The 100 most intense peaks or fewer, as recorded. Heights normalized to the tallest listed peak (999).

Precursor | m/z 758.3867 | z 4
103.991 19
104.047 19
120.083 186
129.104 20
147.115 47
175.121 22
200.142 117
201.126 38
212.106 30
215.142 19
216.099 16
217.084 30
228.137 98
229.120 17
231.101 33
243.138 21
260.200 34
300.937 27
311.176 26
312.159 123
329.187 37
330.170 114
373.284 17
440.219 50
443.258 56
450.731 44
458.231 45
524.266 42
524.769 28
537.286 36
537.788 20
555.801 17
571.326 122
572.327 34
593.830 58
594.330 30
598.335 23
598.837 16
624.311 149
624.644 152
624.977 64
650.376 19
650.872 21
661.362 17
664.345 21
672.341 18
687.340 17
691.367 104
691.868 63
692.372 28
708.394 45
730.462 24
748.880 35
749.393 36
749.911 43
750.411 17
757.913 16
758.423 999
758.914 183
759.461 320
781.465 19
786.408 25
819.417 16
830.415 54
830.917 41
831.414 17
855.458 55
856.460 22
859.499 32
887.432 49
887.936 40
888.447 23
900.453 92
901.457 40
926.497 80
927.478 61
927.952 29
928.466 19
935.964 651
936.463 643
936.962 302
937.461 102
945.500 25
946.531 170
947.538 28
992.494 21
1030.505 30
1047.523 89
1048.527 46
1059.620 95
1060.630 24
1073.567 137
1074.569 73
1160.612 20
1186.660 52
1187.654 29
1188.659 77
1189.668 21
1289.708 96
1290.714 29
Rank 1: DLNKDTVNFIPNYDGEEREPEVLPAR (very high, 99%)
PTMs: none
Monoisotopic mass: 3029.4730 Da
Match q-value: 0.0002
Neutral mass: 3029.518 Da
Peaks accounted for:
mz,ion
120.083,Imm-F
175.121,y1
201.126,a2
229.120,b2
450.731,b8^2
524.266,b9^2
524.769,b9^2 13C
598.335,y10^2
598.837,y10^2 13C
624.311,y16^3
624.644,y16^3 13C
624.977,y16^3 13C2
687.340,b6
691.367,y12^2
691.868,y12^2 13C
692.372,y12^2 13C2
748.880,y13^2
781.465,y7
786.408,b7
830.415,y14^2
830.917,y14^2 13C
831.414,y14^2 13C2
887.432,y15^2
887.936,y15^2 13C
900.453,b8
901.457,b8 13C
935.964,y16^2
936.463,y16^2 13C
936.962,y16^2 13C2
937.461,y16^2 13C3
992.494,y17^2
1030.505,b9-NH3
1047.523,b9
1048.527,b9 13C
1160.612,b10
Likely co-fragmented peptide: NLTEISENTAAIIK [z=2] - y1 147.115, b2 228.137, y2 260.200, b3 329.187, y3 373.284, b4 458.231, y8 859.499, y9 946.531, y10 1059.620, y11 1188.659, y12 1289.708

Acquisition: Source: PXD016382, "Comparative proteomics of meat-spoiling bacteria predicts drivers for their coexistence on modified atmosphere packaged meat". Proteolysis: trypsin. MS/MS on Q Exactive HF-X, fragmentation by HCD.